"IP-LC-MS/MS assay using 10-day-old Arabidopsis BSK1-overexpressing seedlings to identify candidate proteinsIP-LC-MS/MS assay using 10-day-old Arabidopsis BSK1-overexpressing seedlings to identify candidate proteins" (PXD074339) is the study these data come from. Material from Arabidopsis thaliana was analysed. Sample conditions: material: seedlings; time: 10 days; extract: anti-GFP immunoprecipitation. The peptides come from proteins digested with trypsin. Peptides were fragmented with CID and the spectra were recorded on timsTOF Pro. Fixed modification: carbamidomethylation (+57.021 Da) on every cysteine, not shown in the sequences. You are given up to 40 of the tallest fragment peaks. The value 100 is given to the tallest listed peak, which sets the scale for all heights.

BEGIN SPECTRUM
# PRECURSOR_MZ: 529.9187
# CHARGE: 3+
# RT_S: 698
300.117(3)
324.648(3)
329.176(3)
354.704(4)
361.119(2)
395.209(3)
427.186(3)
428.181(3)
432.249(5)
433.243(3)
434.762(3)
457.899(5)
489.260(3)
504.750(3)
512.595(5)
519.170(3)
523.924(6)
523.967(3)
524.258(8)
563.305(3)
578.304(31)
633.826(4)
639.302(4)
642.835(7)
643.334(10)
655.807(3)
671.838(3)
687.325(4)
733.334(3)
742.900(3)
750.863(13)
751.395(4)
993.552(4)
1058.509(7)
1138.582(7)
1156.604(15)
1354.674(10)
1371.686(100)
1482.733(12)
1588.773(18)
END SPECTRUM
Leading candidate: SESEYERKPSYGR
Confidence: 0.90
Alternatives: n/a
Modifications: none
Formula: C67H102N20O25
Share of listed intensity explained: 54%
Backbone bonds with an ion: 5 of 12
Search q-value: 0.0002
Source protein: Uncharacterized protein At5g39570 (At5g39570, Q9FKA5)
Protein's organism: Arabidopsis thaliana
Neutral mass: 1586.734 Da
Peak identities:
y3: 395.209
y7(2+): 432.249
y11(3+): 457.899
p-18(3+): 523.924
p-18(3+) M+1: 524.258
y9(2+): 578.304
y10-18(2+): 633.826
y12(2+): 750.863
y9-17: 1138.582
y11: 1371.686